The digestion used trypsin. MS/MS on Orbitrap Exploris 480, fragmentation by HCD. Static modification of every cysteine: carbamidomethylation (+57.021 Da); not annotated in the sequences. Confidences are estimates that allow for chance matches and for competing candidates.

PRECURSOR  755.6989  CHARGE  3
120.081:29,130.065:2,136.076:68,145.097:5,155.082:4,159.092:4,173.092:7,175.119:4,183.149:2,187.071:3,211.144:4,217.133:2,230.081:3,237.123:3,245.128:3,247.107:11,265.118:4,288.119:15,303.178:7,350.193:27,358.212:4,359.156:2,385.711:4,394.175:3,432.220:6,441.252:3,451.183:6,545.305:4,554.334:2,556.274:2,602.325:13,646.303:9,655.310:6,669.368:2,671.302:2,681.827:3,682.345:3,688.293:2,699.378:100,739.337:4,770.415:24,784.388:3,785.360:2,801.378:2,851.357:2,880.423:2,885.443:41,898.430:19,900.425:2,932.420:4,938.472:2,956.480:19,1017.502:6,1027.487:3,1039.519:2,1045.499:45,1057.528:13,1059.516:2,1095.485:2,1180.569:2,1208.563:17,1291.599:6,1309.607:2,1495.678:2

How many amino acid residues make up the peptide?
Number of residues: 22.

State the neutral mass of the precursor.
By the relation M = (m/z − 1.00728) × 3, M is 2264.075 Da.

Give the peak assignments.
m/z 175.119: y1 +R
m/z 303.178: y3 +GA
m/z 432.220: y4 +E
m/z 545.305: y5 +L
m/z 602.325: y6 +G
m/z 699.378: y7 +P
m/z 350.193: y7++
m/z 770.415: y8 +A
m/z 385.711: y8++
m/z 885.443: y9 +D
m/z 956.480: y10 +A
m/z 1057.528: y11 +T
m/z 211.144: b2 +IP
m/z 358.212: b3 +F
m/z 554.334: b5 +PV
m/z 784.388: b7 +DD
m/z 898.430: b9 +GG
m/z 1045.499: b10 +F
m/z 1208.563: b11 +Y
m/z 1309.607: b12 +T
m/z 1495.678: b14 +AD
m/z 682.345: y7-NH3
m/z 938.472: y10-H2O
m/z 1039.519: y11-H2O
m/z 880.423: b9-H2O
m/z 1027.487: b10-H2O
m/z 1291.599: b12-H2O
m/z 183.149: a2
m/z 1017.502: a10
m/z 1180.569: a11
m/z 145.097: internal TA-CO
m/z 155.082: internal PG
m/z 173.092: internal TA
m/z 187.071: internal AD
m/z 217.133: internal PF-CO
m/z 237.123: internal YT-CO
m/z 245.128: internal PF
m/z 247.107: internal YT-H2O
m/z 265.118: internal YT
m/z 288.119: internal TAD
m/z 359.156: internal TADA
m/z 441.252: internal PFPV
m/z 451.183: internal YTAD
m/z 556.274: internal PFPVD
m/z 671.302: internal PFPVDD
m/z 120.081: imm. F
m/z 136.076: imm. Y

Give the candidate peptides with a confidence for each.
IPFPVDDGGFYTADAPGLEGAR (very high)

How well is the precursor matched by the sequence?
Since the calculated m/z is 755.6989, the error works out to 0.0 ppm.

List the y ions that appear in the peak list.
y1, y3, y4, y5, y6, y7, y8, y9, y10 and y11.